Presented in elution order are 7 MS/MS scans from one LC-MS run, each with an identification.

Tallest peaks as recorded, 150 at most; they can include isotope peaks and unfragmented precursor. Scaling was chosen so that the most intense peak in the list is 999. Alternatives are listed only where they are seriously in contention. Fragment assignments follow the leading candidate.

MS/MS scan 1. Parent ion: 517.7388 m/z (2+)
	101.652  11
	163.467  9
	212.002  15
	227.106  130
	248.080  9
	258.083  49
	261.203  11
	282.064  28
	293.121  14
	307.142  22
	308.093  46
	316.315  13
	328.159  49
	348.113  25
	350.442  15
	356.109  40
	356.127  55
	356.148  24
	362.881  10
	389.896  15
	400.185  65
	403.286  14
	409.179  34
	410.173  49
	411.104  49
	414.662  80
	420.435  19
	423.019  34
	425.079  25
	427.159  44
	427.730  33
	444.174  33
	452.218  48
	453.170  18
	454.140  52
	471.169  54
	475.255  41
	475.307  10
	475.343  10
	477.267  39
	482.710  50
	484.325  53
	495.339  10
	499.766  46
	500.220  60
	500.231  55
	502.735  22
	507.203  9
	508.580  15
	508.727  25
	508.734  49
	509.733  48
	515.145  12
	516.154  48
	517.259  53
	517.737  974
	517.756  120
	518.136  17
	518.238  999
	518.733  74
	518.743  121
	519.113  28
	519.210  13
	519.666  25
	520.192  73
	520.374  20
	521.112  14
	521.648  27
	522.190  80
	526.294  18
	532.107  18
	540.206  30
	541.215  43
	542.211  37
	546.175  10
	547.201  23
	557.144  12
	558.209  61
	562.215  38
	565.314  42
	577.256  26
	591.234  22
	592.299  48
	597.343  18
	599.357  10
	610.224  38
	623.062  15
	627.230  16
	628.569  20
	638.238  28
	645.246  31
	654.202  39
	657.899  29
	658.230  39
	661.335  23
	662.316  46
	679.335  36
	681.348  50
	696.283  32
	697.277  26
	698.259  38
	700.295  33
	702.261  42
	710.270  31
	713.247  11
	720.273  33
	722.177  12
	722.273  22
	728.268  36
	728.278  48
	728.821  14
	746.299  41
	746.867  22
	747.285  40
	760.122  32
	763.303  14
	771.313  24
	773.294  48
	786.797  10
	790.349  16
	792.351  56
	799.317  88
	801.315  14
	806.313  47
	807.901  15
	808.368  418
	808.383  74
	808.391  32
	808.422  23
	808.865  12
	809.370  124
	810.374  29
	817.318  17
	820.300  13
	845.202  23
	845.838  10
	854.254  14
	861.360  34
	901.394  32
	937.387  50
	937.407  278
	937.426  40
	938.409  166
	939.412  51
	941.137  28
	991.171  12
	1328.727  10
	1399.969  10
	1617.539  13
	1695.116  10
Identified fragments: 477.267 [y5+], 679.335 [y7+ +DS], 808.368 [y8+ +E], 937.407 [y9+ +E], 227.106 [b2+ +PE], 356.148 [b3+ +E], 471.169 [b4+ +D], 558.209 [b5+ +S], 645.246 [b6+ +S], 746.299 [b7+ +T], 817.318 [b8+ +A], 790.349 [y8-H2O+], 453.170 [b4-H2O+], 540.206 [b5-H2O+], 627.230 [b6-H2O+], 728.278 [b7-H2O+], 799.317 [b8-H2O+], 508.727 [precursor-H2O++], 517.737 [precursor++], 518.238 [precursor++ isotope], 518.743 [precursor++ 2nd isotope], 938.409 [y9+ isotope], 939.412 [y9+ 2nd isotope]
Leading candidate: PEEDSSTAKA
P(correct): 99%
Lower-ranked matches: none close

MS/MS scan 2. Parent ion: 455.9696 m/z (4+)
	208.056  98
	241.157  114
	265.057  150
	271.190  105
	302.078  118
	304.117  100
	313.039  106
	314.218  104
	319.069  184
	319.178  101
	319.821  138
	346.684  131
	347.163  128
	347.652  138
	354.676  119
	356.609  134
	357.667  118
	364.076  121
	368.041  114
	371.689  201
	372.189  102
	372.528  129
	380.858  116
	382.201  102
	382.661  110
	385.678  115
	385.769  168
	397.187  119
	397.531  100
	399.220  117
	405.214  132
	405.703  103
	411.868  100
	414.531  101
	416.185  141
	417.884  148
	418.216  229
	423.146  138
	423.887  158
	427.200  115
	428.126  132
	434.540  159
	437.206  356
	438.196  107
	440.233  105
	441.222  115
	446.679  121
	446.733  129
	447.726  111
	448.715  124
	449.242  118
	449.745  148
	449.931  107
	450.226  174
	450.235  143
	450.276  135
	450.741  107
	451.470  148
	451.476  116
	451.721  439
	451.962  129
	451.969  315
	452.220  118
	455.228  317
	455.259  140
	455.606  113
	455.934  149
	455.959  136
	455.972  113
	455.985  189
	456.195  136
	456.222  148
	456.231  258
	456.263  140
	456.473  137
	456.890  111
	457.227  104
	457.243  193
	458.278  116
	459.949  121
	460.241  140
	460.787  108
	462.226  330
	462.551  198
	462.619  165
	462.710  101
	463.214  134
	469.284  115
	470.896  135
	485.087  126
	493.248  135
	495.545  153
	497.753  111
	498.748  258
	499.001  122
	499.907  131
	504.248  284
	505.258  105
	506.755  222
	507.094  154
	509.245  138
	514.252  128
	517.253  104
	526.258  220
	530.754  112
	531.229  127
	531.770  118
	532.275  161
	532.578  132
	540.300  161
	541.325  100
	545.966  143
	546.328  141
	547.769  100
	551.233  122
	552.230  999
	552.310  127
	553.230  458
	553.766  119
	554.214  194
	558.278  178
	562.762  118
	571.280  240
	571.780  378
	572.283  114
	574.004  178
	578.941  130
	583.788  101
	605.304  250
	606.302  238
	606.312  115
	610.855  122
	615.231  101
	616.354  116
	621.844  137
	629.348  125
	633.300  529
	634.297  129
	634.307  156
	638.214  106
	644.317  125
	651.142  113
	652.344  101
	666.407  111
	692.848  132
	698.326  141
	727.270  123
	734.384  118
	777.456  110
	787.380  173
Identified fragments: 437.206 [y3+ +MMR], 552.230 [y4+ +D], 526.258 [y8++], 504.248 [b4+], 633.300 [b5+ +E], 385.678 [b6++ +H], 506.755 [b8++ +KN], 571.280 [b9++ +E], 423.887 [b10+++ +K], 692.848 [b11++ +D], 462.226 [b11+++], 517.253 [y8-H2O++], 441.222 [b7-NH3++], 497.753 [b8-H2O++], 562.762 [b9-NH3++], 605.304 [a5+], 451.470 [precursor-H2O++++], 451.721 [precursor-NH3++++], 455.972 [precursor++++], 372.189 [int(KNE)], 509.245 [int(EHKN)], 451.969 [precursor-NH3++++ isotope], 452.220 [precursor-NH3++++ 2nd isotope], 456.222 [precursor++++ isotope], 456.473 [precursor++++ 2nd isotope], 553.230 [y4+ isotope], 606.312 [a5+ isotope], 634.307 [b5+ isotope]
Leading candidate: ARFEEHKNEKDMMR
P(correct): 99%
Lower-ranked matches: none close

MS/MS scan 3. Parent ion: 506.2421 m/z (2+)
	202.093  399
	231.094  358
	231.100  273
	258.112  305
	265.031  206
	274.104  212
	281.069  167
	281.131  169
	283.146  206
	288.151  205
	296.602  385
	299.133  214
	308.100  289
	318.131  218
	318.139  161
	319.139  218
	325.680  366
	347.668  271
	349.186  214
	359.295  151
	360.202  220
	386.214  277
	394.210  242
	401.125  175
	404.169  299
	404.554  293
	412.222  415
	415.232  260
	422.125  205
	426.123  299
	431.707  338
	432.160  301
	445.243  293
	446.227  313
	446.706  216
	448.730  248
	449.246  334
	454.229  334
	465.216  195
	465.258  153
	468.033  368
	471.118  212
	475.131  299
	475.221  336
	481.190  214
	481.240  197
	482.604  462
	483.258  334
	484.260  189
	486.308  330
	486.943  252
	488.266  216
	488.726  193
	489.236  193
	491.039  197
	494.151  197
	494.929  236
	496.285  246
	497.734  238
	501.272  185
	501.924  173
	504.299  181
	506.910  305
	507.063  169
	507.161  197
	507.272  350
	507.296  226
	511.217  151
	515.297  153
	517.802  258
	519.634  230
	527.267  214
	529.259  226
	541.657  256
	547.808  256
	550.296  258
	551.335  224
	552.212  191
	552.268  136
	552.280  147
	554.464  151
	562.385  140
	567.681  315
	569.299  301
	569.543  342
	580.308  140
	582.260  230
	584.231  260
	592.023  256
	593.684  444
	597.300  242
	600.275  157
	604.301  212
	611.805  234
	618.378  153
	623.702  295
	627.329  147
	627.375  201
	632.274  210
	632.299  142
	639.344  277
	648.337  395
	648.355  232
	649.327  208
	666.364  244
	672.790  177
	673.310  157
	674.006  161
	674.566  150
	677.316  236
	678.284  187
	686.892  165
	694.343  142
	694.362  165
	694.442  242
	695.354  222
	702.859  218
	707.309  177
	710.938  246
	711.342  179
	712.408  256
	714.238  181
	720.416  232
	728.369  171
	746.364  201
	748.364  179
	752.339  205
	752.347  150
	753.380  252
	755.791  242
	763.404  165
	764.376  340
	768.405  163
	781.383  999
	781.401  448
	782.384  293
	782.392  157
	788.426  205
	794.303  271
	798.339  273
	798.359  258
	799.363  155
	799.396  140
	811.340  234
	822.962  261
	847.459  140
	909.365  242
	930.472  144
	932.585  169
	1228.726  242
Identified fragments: 231.100 [y2+ +PD], 318.131 [y3+ +S], 600.275 [y6+ +APN], 728.369 [y7+ +K], 799.396 [y8+ +A], 448.730 [y9++ +P], 412.222 [b4+], 483.258 [b5+ +A], 580.308 [b6+ +P], 694.362 [b7+ +N], 781.383 [b8+ +S], 511.217 [y5-H2O+], 582.260 [y6-H2O+], 711.342 [y7-NH3+], 394.210 [b4-H2O+], 666.364 [a7+], 497.734 [precursor-NH3++], 484.260 [b5+ isotope], 782.384 [b8+ isotope], 782.392 [b8+ isotope]
Leading candidate: DPAKAPNSPD
P(correct): 90%
Lower-ranked matches: none close

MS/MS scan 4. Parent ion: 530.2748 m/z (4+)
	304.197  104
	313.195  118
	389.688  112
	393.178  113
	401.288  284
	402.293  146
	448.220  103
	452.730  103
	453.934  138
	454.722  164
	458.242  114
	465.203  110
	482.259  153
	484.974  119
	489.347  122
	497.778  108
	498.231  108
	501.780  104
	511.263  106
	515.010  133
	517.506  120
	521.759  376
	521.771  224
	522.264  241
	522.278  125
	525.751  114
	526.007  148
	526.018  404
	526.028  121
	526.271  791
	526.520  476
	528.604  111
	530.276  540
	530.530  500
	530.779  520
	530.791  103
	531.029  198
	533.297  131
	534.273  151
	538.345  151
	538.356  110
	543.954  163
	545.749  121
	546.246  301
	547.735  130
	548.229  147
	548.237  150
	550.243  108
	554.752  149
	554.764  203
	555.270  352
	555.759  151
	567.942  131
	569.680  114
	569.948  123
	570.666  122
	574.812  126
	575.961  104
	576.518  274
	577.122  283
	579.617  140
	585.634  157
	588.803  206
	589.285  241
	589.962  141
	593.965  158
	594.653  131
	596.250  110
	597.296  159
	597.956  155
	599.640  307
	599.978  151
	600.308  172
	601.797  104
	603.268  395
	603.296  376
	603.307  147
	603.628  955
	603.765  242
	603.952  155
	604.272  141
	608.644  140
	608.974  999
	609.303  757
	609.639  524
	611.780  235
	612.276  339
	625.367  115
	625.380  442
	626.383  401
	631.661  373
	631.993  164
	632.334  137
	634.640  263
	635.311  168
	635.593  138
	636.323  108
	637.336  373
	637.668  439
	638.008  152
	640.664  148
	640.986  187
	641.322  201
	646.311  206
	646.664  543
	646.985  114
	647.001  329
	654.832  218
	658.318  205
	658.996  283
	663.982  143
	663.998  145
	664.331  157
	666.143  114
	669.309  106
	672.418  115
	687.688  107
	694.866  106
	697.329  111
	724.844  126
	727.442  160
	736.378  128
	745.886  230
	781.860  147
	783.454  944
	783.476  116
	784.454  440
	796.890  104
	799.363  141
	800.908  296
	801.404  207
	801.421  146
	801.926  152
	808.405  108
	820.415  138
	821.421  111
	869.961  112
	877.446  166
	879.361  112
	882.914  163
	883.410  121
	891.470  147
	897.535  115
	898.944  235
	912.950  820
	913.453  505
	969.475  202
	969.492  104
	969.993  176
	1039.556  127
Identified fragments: 401.288 [y3+ +LLR], 538.345 [y4+ +H], 625.380 [y5+ +S], 313.195 [y5++], 783.454 [y7+ +GT], 663.998 [y18+++], 554.752 [b10++], 611.780 [b11++ +N], 654.832 [y12-H2O++], 545.749 [b10-H2O++], 546.246 [b10-NH3++], 603.268 [b11-NH3++], 781.860 [b15-H2O++], 526.018 [precursor-NH3++++], 530.276 [precursor++++], 402.293 [y3+ isotope], 526.271 [precursor-NH3++++ isotope], 526.520 [precursor-NH3++++ 2nd isotope], 530.530 [precursor++++ isotope], 530.779 [precursor++++ 2nd isotope], 531.029 [precursor++++ 3rd isotope], 612.276 [b11++ isotope], 664.331 [y18+++ isotope], 784.454 [y7+ isotope]
Leading candidate: KAGSRYEDSNNLGTSHLLR
P(correct): 90%
Lower-ranked matches: none close

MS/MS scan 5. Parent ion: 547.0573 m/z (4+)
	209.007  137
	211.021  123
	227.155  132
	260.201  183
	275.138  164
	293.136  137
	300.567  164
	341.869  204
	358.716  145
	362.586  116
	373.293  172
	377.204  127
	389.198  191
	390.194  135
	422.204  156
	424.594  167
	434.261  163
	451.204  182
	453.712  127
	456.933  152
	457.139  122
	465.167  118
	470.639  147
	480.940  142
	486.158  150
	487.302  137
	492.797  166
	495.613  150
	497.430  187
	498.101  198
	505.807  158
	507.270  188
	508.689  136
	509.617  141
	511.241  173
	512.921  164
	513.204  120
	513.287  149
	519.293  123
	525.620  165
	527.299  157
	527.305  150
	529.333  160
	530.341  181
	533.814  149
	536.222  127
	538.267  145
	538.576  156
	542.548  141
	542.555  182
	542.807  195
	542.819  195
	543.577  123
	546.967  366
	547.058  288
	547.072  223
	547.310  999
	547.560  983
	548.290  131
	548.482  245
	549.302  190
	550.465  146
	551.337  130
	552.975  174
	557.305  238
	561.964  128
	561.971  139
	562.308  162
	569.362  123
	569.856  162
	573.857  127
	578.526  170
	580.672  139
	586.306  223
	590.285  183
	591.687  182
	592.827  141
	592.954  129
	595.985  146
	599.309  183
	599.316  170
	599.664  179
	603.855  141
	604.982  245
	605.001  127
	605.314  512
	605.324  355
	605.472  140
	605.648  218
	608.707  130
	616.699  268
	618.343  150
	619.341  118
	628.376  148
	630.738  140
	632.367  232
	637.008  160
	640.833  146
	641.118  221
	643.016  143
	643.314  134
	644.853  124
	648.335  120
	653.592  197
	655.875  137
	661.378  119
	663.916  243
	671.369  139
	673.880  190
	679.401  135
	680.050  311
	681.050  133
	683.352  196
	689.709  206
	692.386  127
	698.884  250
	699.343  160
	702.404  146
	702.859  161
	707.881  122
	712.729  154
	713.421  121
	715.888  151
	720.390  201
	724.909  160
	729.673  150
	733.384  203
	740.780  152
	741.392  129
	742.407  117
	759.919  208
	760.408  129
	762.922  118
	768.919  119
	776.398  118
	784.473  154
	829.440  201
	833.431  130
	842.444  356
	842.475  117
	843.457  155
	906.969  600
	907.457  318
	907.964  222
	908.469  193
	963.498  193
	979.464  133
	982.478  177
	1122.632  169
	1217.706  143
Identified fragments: 260.201 [y2+ +KL], 702.404 [y6+], 552.975 [y16+++], 680.050 [y19+++ +PRK], 529.333 [b4+], 713.421 [b6+ +PS], 698.884 [b13++], 742.407 [b14++ +S], 842.444 [b16++ +AE], 561.971 [b16+++], 906.969 [b17++ +E], 604.982 [b17+++], 963.498 [b18++ +L], 692.386 [y13-H2O++], 768.919 [b15-H2O++], 833.431 [b16-H2O++], 542.555 [precursor-H2O++++], 542.807 [precursor-NH3++++], 547.058 [precursor++++], 562.308 [b16+++ isotope], 605.314 [b17+++ isotope], 605.648 [b17+++ 2nd isotope]
Leading candidate: FPRKPSAPKKGDSSAEELKL
P(correct): 90%
Lower-ranked matches: none close

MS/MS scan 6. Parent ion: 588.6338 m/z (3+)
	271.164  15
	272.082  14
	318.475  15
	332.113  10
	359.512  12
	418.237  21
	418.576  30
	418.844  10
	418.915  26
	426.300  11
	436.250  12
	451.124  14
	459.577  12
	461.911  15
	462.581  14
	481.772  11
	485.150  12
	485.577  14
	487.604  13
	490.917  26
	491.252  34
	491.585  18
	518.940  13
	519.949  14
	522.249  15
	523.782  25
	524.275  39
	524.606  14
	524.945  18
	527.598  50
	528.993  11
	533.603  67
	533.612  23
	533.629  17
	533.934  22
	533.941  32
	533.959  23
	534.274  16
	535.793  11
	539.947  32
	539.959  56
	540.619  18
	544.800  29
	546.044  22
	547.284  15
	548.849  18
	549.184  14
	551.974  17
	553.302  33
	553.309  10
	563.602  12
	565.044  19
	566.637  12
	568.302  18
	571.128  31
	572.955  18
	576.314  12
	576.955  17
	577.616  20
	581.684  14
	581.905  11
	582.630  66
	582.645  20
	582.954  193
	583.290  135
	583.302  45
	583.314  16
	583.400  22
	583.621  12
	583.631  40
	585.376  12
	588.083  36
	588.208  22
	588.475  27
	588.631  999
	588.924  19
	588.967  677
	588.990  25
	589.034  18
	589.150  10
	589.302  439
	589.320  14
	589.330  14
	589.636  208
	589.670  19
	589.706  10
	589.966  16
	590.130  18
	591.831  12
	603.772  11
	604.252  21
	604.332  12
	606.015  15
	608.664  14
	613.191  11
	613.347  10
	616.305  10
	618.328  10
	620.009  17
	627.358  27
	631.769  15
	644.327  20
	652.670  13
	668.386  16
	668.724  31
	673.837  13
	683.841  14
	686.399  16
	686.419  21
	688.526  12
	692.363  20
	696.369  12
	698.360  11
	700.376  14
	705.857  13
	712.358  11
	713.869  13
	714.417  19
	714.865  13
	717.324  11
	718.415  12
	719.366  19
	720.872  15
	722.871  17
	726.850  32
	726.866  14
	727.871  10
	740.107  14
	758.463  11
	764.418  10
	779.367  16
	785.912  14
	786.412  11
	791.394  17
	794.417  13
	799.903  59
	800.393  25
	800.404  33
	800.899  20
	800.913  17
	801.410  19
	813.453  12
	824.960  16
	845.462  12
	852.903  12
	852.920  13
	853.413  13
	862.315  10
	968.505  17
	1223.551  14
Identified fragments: 1223.551 [y10+], 426.300 [b3+ +RRL], 271.164 [b4++ +D], 436.250 [b7++ +SSR], 553.302 [b9++ +PH], 692.363 [b11++ +FM], 799.903 [b13++ +SQ], 603.772 [y10-NH3++], 717.324 [y12-H2O++], 698.360 [b6-NH3+], 544.800 [b9-NH3++], 618.328 [b10-NH3++], 683.841 [b11-NH3++], 726.866 [b12-H2O++], 791.394 [b13-NH3++], 582.630 [precursor-H2O+++], 582.954 [precursor-NH3+++], 588.631 [precursor+++], 583.290 [precursor-NH3+++ isotope], 588.967 [precursor+++ isotope], 800.404 [b13++ isotope], 800.899 [b13++ 2nd isotope]
Leading candidate: RRLDSSRPHFMSQF
P(correct): 90%
Lower-ranked matches: none close

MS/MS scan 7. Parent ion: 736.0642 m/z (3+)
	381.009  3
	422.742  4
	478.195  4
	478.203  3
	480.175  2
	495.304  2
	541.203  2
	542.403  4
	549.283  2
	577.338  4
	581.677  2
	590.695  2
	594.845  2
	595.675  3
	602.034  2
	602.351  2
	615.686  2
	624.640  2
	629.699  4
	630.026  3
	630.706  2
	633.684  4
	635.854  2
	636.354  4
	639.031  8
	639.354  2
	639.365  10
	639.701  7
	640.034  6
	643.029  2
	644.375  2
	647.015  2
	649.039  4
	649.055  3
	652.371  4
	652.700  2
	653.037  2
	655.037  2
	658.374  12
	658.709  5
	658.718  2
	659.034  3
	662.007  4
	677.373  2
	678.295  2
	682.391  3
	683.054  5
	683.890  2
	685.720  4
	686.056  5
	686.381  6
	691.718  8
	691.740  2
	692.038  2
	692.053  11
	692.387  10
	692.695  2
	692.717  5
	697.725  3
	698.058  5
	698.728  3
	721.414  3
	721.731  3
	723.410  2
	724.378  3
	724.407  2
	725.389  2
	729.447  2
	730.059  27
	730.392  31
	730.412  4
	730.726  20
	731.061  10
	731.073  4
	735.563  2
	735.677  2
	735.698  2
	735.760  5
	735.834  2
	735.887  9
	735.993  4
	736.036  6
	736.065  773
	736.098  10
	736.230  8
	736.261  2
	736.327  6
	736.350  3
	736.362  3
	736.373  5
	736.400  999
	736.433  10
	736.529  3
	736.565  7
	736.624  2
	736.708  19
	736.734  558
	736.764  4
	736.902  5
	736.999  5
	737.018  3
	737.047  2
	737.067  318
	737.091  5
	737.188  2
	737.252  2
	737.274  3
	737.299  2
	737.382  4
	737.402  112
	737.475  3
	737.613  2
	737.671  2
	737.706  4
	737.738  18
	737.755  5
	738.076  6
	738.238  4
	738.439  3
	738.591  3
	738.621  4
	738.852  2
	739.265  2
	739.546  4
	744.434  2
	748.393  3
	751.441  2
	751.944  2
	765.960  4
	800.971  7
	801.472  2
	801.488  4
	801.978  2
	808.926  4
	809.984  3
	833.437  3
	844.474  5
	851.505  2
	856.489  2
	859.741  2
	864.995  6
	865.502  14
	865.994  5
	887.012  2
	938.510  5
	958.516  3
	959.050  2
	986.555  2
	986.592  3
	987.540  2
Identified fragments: 478.195 [y4+], 938.510 [y16++], 844.474 [b7+], 422.742 [b7++], 800.971 [b14++], 864.995 [b15++ +Q], 986.555 [b17++ +WG], 635.854 [b11-H2O++], 636.354 [b11-NH3++], 856.489 [b15-NH3++], 730.059 [precursor-H2O+++], 736.065 [precursor+++], 730.392 [precursor-H2O+++ isotope], 730.726 [precursor-H2O+++ 2nd isotope], 731.061 [precursor-H2O+++ 3rd isotope], 801.472 [b14++ isotope], 801.978 [b14++ 2nd isotope]
Leading candidate: SSRFLPRPVFTKIAQWGTD
P(correct): 90%
Lower-ranked matches: none close

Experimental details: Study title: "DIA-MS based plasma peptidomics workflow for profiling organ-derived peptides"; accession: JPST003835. Material from Mus musculus was analysed. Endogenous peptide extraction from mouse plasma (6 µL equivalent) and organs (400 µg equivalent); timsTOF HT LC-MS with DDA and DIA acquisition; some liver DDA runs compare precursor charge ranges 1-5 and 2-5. Sample details: material: liver; extract: endogenous peptide extract. Which protease was used? None; the peptides were measured undigested. The measurements were made on timsTOF HT.